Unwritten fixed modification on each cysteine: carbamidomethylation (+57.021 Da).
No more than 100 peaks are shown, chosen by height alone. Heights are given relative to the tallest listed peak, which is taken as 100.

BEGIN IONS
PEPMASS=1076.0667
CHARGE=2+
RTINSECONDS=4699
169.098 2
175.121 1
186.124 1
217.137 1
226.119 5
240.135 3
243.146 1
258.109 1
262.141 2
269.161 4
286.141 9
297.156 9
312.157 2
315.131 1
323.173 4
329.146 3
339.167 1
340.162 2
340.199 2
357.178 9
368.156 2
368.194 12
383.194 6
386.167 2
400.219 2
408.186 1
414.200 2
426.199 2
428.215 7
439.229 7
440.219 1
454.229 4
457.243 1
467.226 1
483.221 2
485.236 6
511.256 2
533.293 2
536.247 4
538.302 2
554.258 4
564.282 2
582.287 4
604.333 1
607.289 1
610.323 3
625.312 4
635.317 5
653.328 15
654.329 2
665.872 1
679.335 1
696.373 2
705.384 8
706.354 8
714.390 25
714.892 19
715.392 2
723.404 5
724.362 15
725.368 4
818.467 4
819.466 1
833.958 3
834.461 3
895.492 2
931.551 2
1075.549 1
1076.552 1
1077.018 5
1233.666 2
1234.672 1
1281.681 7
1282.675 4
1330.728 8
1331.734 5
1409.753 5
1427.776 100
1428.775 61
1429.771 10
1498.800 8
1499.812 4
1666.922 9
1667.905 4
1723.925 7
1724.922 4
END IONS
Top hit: ADVAAGPAAPPSGSALITATGLDK
Match confidence: firm, 99%
Formula: C93H155N25O33 | Monoisotopic mass: 2150.1219 Da | Error: -1.4 ppm | Share of listed intensity explained: 79% | Bonds covered: 15 of 23 | Source protein: DUF2125 domain-containing protein (Pden_4521, A1BAP1) | Protein's organism: Paracoccus denitrificans | Measured neutral mass: 2150.119 Da | Residues the ladder does not order: A1-V3, S12-A15, T20-L22, D23-K24
Interpreted peaks: 262.141 [y2+]; 533.293 [y5+]; 604.333 [y6+]; 705.384 [y7+]; 818.467 [y8+]; 931.551 [y9+]; 1233.666 [y13+]; 1330.728 [y14+]; 665.872 [y14++]; 1427.776 [y15+]; 714.390 [y15++]; 1498.800 [y16+]; 1666.922 [y18+]; 833.958 [y18++]; 1723.925 [y19+]; 286.141 [b3+]; 357.178 [b4+]; 428.215 [b5+]; 485.236 [b6+]; 582.287 [b7+]; 653.328 [b8+]; 724.362 [b9+]; 1409.753 [y15-H2O+]; 339.167 [b4-H2O+]; 467.226 [b6-H2O+]; 564.282 [b7-H2O+]; 635.317 [b8-H2O+]; 706.354 [b9-H2O+]; 400.219 [a5+]; 457.243 [a6+]; 696.373 [a9+]; 169.098 [internal PA]; 226.119 [internal AGP]; 240.135 [internal PAA]; 297.156 [internal AAGP]; 329.146 [internal PSGS]; 426.199 [internal PPSGS]; 654.329 [b8+ isotope]; 714.892 [y15++ isotope]; 715.392 [y15++ 2nd isotope]; 725.368 [b9+ isotope]; 819.466 [y8+ isotope]; 834.461 [y18++ isotope]; 1234.672 [y13+ isotope]; 1331.734 [y14+ isotope]; 1428.775 [y15+ isotope]; 1429.771 [y15+ 2nd isotope]; 1499.812 [y16+ isotope]; 1724.922 [y19+ isotope]

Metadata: Sample source (organism): Paracoccus denitrificans PD1222. Conditions of this sample: strain: PD1222; material: cells; time: mid-exponential phase; extract: SDS lysate, tryptic peptides (SP3). Digestion: trypsin. Spectra were acquired on Q Exactive.